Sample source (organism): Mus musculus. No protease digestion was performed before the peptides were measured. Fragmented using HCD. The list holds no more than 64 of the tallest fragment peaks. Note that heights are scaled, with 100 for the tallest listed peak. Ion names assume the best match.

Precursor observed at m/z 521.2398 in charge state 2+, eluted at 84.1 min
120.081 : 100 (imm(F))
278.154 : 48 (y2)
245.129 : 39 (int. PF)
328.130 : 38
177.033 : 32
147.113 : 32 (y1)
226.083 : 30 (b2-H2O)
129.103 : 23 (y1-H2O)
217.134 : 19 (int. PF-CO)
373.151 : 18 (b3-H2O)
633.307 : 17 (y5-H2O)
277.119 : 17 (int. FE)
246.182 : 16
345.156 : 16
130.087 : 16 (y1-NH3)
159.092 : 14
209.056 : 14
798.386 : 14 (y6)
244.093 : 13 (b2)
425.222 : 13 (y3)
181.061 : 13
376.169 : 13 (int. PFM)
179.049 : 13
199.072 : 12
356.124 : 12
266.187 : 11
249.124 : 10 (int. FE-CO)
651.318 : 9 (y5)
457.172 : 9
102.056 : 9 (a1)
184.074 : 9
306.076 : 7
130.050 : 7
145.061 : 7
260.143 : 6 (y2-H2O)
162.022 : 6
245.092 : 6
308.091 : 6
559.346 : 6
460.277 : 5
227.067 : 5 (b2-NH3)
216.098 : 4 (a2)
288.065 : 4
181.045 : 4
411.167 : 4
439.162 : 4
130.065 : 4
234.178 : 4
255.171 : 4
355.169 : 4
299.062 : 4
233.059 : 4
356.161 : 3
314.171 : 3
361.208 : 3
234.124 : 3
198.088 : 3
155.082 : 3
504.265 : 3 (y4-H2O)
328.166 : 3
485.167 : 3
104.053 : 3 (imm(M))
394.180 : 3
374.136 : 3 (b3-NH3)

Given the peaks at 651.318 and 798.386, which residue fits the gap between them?
The spacing comes out at 147.068. That corresponds to phenylalanine (F), residue mass 147.068.

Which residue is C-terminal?
Lysine (K).

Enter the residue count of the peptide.
8 residues.

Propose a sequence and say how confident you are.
{"ENFEPFMK": "very strong"}

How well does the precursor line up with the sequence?
Referenced to the computed m/z of 521.2391, the error is +1.3 ppm.

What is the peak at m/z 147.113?
The identity of the m/z 147.113 peak is y1: the last residue (K), charge 1+.

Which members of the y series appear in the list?
y1, y2, y3, y5 and y6.